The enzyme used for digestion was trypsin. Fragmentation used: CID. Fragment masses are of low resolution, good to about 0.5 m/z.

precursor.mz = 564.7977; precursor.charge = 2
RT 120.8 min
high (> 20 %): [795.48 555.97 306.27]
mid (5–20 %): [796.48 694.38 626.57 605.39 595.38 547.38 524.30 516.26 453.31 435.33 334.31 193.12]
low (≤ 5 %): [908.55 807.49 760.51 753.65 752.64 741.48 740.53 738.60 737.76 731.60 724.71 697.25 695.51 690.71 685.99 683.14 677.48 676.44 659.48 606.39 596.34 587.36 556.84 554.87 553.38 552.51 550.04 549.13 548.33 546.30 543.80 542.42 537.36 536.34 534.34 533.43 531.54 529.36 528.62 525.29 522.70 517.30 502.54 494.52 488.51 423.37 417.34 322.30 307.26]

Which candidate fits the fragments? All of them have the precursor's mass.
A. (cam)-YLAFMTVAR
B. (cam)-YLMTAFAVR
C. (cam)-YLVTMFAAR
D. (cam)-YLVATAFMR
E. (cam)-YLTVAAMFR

E, peptide (cam)-YLTVAAMFR. The matched b and y ions number 6 for A, 3 for B, 5 for C, 8 for D and 13 for E.

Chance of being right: 85%
Assignments: a1 (193.12), a2 (306.27), y2 (322.30), b2 (334.31), b3-H2O (417.34), y3 (453.31), b4-H2O (516.26), b4-H2O 13C (517.30), y4 (524.30), y4 13C (525.29), b4 (534.34), p-H2O^2 (555.97), y5 (595.38), y5 13C (596.34), b5 (605.39), b5 13C (606.39), b6 (676.44), y6 (694.38), y6 13C (695.51), y7 (795.48), y7 13C (796.48), b7 (807.49), y8 (908.55)